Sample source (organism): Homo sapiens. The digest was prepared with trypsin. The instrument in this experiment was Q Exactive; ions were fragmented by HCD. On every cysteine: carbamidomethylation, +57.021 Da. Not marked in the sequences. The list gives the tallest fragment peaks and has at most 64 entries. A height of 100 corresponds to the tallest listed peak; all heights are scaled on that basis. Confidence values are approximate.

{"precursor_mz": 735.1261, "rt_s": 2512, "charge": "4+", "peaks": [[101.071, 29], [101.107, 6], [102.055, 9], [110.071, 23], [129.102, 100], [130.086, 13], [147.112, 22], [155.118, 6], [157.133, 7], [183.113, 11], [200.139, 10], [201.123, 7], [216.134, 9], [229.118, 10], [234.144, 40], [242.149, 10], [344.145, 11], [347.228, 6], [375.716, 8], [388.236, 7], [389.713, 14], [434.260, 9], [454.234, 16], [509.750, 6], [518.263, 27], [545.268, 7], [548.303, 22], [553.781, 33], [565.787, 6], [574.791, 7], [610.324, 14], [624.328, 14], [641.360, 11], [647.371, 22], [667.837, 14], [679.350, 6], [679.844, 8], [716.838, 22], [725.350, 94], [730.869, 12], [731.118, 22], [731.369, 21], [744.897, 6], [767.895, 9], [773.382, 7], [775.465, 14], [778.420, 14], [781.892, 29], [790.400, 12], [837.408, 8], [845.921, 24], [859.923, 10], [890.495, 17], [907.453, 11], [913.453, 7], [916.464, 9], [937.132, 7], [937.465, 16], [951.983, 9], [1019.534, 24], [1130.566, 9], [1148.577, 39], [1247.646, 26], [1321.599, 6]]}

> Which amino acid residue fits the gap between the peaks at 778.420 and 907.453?
A residue mass of 129.043, that of glutamine (Q) with deamidation, matches the observed gap of 129.033.

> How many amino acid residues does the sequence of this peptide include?
26 amino acid residues.

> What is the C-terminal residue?
It is lysine (K).

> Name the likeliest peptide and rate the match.
KALQEAHQ(deam)QALDDLQVEEDKVNSLSK (0.95) or KALQEAHQQ(deam)ALDDLQVEEDKVNSLSK (0.05)
The fragments leave the site open.

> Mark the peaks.
147.112 [y1], 234.144 [y2], 347.228 [y3], 434.260 [y4], 548.303 [y5], 647.371 [y6], 775.465 [y7], 388.236 [y7^2+], 890.495 [y8], 1019.534 [y9], 1148.577 [y10], 574.791 [y10^2+], 1247.646 [y11], 624.328 [y11^2+], 744.897 [y13^2+], 859.923 [y15^2+], 916.464 [y16^2+], 951.983 [y17^2+], 913.453 [y24^3+], 937.132 [y25^3+], 200.139 [b2], 641.360 [b6], 778.420 [b7], 389.713 [b7^2+], 907.453 [b8], 454.234 [b8^2+], 518.263 [b9^2+], 553.781 [b10^2+], 610.324 [b11^2+], 667.837 [b12^2+], 725.350 [b13^2+], 781.892 [b14^2+], 845.921 [b15^2+], 129.102 [y1-H2O], 130.086 [y1-NH3], 216.134 [y2-H2O], 1130.566 [y10-H2O], 565.787 [y10-H2O^2+], 679.350 [y12-H2O^2+], 679.844 [y12-NH3^2+], 183.113 [b2-NH3], 509.750 [b9-NH3^2+], 545.268 [b10-NH3^2+], 716.838 [b13-NH3^2+], 773.382 [b14-NH3^2+], 837.408 [b15-NH3^2+], 101.107 [a1], 730.869 [precursor-NH3^4+], 201.123 [internal-SL], 229.118 [internal-LD], 242.149 [internal-LQ], 344.145 [internal-LDD], 101.071 [imm. Q], 102.055 [imm. E], 110.071 [imm. H], 731.118 [precursor-NH3^4+ isotope], 731.369 [precursor-NH3^4+ 2nd isotope], 937.465 [y25^3+ isotope]

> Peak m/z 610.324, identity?
The signal at m/z 610.324 corresponds to b11^2+, namely the first 11 residues (KALQEAHQQAL), charge 2+.

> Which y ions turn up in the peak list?
y1, y2, y3, y4, y5, y6, y7, y8, y9, y10, y11, y13, y15, y16, y17, y24 and y25.

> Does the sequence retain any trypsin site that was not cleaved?
2 missed, following K1 and K20.

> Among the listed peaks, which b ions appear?
b2, b6, b7, b8, b9, b10, b11, b12, b13, b14 and b15.